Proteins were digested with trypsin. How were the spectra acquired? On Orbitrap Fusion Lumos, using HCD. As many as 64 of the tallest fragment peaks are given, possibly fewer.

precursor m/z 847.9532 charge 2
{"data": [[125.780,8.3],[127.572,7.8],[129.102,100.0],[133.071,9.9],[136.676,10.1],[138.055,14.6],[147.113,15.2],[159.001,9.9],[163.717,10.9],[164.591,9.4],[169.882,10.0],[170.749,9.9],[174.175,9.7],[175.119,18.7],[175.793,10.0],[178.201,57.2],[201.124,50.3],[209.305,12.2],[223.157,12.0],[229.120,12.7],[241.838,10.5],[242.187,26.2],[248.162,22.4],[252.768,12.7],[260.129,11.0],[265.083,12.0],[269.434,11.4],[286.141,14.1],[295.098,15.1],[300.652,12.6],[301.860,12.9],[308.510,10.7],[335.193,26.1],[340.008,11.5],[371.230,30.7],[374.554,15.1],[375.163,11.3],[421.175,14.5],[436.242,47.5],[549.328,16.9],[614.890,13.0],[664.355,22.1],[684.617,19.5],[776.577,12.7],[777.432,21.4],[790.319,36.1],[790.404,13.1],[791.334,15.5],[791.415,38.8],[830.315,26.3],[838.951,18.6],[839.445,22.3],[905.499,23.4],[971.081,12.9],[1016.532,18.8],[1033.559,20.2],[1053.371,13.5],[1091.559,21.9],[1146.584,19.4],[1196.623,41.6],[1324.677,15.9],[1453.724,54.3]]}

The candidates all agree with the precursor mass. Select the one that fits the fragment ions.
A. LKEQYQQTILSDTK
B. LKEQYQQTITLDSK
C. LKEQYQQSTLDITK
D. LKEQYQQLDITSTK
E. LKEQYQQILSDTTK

Candidate D, LKEQYQQLDITSTK.

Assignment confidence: 99%
Fragment ions:
ion	m/z
y1-H2O	129.102
y1	147.113
internal-LD-CO	201.124
internal-LD	229.120
b2	242.187
y2	248.162
y3	335.193
b3	371.230
internal-EQY	421.175
y4	436.242
y5	549.328
y6	664.355
y7	777.432
y13++	791.415
prec-H2O++	838.951
prec-NH3++	839.445
y8	905.499
y9-NH3	1016.532
y9	1033.559
b9	1146.584
y10	1196.623
y11	1324.677
y12	1453.724